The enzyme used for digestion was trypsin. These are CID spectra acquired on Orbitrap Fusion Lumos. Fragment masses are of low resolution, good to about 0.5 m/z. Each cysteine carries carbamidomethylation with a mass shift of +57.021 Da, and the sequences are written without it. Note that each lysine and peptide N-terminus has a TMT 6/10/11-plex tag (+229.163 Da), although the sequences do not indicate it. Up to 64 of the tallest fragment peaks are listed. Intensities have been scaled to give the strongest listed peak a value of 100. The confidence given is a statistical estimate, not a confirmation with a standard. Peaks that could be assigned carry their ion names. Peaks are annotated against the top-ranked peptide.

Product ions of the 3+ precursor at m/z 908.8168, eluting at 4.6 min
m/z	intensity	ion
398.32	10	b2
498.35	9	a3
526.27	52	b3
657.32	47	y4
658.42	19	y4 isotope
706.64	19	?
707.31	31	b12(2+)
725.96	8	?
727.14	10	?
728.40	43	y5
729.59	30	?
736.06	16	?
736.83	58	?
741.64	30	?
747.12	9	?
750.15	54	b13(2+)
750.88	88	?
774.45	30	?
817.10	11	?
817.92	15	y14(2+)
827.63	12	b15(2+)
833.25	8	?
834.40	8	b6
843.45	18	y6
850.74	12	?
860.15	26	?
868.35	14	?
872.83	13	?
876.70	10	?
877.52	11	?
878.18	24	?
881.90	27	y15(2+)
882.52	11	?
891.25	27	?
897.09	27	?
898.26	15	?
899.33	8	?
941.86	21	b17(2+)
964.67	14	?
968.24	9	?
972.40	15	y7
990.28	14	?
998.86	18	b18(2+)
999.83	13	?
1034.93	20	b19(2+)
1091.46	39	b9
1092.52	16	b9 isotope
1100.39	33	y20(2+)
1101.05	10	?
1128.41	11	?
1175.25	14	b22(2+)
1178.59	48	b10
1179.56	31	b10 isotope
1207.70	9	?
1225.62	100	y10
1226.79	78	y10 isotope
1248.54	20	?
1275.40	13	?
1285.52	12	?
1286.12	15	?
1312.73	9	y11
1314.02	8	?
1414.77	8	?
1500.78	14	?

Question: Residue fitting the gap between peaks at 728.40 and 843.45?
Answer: Gap of 115.05 observed, consistent with residue mass 115.03 for aspartate (D).

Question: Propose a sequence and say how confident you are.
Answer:
1) PAQPPNAGESPHSPGVEDAPIAK | 99%

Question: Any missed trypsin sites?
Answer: None present.

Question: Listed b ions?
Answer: b2, b3, b6, b9, b10, b12, b13, b15, b17, b18, b19 and b22.